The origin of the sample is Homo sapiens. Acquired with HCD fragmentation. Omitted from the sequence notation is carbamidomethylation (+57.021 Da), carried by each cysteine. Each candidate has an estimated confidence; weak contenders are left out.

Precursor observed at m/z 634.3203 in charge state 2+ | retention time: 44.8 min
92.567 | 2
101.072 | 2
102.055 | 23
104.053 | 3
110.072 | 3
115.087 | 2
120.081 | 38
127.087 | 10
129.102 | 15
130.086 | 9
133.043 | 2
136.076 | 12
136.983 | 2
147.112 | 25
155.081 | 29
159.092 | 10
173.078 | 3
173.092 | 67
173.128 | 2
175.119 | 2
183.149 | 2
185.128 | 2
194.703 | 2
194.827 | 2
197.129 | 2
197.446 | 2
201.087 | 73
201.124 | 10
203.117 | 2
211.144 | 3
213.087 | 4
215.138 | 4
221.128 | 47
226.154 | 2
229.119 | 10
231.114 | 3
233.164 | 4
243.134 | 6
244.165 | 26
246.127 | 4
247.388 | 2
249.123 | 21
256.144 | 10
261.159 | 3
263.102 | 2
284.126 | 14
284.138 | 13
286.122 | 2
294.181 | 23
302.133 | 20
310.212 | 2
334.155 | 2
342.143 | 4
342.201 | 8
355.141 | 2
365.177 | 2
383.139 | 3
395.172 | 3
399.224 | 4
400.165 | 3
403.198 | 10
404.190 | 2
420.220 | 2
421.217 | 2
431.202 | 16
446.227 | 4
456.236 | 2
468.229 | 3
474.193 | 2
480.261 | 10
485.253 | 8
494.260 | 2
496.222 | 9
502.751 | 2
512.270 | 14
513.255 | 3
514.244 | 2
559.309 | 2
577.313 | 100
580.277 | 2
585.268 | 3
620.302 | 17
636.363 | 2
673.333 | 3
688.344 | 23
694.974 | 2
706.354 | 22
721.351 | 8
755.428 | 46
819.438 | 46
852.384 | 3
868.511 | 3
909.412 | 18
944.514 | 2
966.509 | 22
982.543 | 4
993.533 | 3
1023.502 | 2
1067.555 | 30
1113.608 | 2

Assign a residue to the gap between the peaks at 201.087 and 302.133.
The gap equals 101.046 and corresponds to threonine (T), which has a residue mass of 101.048.

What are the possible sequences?
1) AETFLEPWFK: 0.99

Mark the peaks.
147.112 y1; 294.181 y2; 480.261 y3; 577.313 y4; 706.354 y5; 819.438 y6; 966.509 y7; 1067.555 y8; 201.087 b2; 302.133 b3; 129.102 y1-H2O; 130.086 y1-NH3; 688.344 y5-H2O; 284.126 b3-H2O; 173.092 a2; 215.138 int. LE-CO; 221.128 int. TF-CO; 231.114 int. TF-H2O; 233.164 int. FL-CO; 243.134 int. LE; 249.123 int. TF; 256.144 int. PW-CO; 261.159 int. FL; 284.138 int. PW; 334.155 int. WF; 102.055 immonium E; 120.081 immonium F; 159.092 immonium W